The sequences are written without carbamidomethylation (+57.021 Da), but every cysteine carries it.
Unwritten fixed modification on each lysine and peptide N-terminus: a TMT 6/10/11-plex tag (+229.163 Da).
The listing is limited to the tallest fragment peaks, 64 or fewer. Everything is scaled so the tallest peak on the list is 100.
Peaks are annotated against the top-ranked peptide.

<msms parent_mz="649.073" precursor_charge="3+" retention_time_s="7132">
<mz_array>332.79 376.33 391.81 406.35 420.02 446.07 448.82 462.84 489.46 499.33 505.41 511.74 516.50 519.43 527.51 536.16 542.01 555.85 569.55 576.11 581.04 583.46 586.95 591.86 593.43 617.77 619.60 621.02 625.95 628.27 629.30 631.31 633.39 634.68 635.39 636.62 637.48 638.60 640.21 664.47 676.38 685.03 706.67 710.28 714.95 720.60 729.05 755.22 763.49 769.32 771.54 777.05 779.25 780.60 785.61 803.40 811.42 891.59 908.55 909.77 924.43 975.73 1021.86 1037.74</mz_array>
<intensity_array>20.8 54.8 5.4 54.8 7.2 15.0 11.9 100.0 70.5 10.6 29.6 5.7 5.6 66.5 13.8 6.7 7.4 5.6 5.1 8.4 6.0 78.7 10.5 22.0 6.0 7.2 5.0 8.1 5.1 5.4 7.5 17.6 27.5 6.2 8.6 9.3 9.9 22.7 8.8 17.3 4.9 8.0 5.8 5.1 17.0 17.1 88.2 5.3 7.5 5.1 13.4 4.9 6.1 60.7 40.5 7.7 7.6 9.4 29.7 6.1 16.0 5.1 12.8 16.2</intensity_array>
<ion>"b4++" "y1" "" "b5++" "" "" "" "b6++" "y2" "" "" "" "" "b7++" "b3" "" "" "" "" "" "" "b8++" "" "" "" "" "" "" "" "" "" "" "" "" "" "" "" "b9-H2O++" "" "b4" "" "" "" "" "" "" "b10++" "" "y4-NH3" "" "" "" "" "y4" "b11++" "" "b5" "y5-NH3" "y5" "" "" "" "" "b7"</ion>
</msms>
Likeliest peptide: IIAHFLIQQYLK
Certainty: 99%
PTMs: only the fixed ones | Chemical formula: C89[13C]8H155N19[15N]2O20 | Monoisotopic mass: 1944.1966 Da | Intensity explained: 64% | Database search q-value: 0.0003 | Source protein: ATP-dependent DNA helicase Q1 (RECQL, P46063) | Location: 545-556 | Measured neutral mass: 1944.197 Da

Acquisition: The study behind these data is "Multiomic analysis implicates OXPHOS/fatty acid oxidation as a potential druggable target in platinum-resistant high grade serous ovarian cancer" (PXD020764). The sample under study is from Homo sapiens. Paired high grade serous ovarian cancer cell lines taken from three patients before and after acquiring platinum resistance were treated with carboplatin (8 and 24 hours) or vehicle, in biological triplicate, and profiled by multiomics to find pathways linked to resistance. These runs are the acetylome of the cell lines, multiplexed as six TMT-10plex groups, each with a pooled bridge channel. The digest was prepared with trypsin. The instrument was Orbitrap Fusion, and the fragmentation method was CID. Fragment m/z values are accurate only to about 0.5.